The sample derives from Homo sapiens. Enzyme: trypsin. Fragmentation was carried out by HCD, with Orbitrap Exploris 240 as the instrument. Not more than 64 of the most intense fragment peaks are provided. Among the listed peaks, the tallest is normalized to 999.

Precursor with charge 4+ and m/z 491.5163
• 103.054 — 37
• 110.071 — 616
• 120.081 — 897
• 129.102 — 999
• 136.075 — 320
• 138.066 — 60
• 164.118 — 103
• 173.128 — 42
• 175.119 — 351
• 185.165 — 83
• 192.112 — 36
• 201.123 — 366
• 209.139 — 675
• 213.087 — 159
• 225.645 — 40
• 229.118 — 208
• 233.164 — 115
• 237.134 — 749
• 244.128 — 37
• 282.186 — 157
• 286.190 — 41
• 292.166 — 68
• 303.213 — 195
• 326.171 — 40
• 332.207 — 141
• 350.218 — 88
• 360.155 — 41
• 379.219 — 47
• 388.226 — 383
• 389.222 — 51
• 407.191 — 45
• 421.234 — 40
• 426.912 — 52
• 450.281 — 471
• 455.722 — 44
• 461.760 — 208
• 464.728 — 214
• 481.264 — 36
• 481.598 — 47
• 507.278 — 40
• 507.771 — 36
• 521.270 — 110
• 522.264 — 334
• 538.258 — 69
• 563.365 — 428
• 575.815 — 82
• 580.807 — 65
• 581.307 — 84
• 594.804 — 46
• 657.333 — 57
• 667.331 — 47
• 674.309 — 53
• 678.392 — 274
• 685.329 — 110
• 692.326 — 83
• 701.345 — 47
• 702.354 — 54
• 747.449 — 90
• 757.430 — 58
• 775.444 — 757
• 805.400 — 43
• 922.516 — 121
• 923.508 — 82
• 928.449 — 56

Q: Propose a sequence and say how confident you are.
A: HVIGDYKDIFPDLFKR (0.99)

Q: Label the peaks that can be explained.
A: 110.07 is immonium H; 120.08 is immonium F; 136.08 is immonium Y; 175.12 is y1; 201.12 is internal DI-CO; 209.14 is a2; 213.09 is internal PD; 225.65 is y3++; 229.12 is internal DI; 237.13 is b2; 244.13 is internal KD; 282.19 is y4++; 286.19 is y2-NH3; 292.17 is internal YK; 303.21 is y2; 326.17 is internal PDL; 332.21 is b3-H2O; 350.22 is b3; 360.16 is internal FPD; 379.22 is y6-H2O++; 388.23 is y6++; 407.19 is internal DYK; 426.91 is y10+++; 450.28 is y3; 455.72 is b8-H2O++; 461.76 is y7++; 464.73 is b8++; 481.26 is y11+++; 481.60 is y11+++ 13C; 521.27 is b9++; 522.26 is b5; 563.37 is y4; 575.82 is y9++; 594.80 is b10++; 657.33 is a6; 678.39 is y5; 685.33 is b6; 692.33 is b12-NH3++; 757.43 is y6-H2O; 775.44 is y6; 922.52 is y7; 928.45 is b8

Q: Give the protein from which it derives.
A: Non-structural maintenance of chromosomes element 3 homolog (NSMCE3, Q96MG7), residues 114 to 129.

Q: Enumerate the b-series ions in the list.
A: b2, b3, b5, b6, b8, b9 and b10.

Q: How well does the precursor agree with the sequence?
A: The expected m/z is 491.5164, making the error -0.1 ppm.